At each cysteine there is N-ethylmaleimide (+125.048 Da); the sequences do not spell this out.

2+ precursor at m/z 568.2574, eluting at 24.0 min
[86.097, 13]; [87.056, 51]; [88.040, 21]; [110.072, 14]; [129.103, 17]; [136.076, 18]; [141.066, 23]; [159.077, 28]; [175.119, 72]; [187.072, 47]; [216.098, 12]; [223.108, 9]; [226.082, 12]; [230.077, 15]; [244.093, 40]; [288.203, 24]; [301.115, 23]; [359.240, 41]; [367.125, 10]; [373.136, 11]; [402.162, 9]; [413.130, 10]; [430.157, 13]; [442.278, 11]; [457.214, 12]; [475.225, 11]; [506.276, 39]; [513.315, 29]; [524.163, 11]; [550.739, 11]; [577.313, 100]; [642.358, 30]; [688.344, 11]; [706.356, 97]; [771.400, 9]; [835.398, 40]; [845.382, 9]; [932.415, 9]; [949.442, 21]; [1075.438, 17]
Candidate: ADNEEAM(ox)AIR
Chance of being right: 0.99
Mass error: +2.4 ppm
Explained intensity: 85%
Cleavages seen: 8 of 9
Measured neutral mass: 1134.500 Da
Order taken from the database: A1-D2
Labelled peaks:
ion	m/z
y5	577.313
y6	706.356
y1	175.119
immonium N	87.056
b2	187.072
y3	359.240
y7	835.398
internal-NE	244.093
y4	506.276
y6-CH4SO	642.358
y5-CH4SO	513.315
a2	159.077
y2	288.203
b3	301.115
immonium D	88.040
y8	949.442
internal-DN	230.077
immonium L/I	86.097
b4	430.157
internal-NE-H2O	226.082
internal-NE-CO	216.098
y4-CH4SO	442.278
y8²⁺	475.225
internal-NEE	373.136
y6-H2O	688.344
b4-NH3	413.130
y7-CH4SO	771.400
a4	402.162
y8-NH3	932.415

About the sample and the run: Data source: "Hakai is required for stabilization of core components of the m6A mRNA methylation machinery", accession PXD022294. The sample comes from Drosophila melanogaster. Experimental condition: strain: S2R+; material: cells; silac mix: Hakai knockdown (heavy) vs lacZ control knockdown (light), forward. Peptides were generated by digestion with trypsin. Instrument = Q Exactive Plus; fragmentation = HCD.